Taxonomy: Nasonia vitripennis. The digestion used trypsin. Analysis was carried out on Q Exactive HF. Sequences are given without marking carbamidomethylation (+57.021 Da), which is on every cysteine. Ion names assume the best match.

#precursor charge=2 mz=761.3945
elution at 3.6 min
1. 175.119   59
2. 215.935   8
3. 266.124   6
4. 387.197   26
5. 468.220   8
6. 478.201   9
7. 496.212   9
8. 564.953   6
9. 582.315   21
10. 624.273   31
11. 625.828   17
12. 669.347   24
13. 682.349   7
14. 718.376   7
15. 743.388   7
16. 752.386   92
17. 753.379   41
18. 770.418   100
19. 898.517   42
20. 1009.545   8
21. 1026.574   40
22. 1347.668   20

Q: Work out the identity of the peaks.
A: y1 175.119; y3 387.197; y7 770.418; y8 898.517; y9 1026.574; y10 2+ 582.315; y11 2+ 625.828; y12 2+ 669.347; b5 496.212; b6 624.273; b13 1347.668; y7-NH3 753.379; y9-NH3 1009.545; b5-H2O 478.201; a5 468.220; p-H2O 2+ 752.386; internal HQ 266.124

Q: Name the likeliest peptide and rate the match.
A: {"SPSSHQKPASKPDR": 0.99}

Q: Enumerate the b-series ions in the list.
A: b5, b6 and b13.

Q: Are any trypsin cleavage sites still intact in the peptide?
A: No missed sites.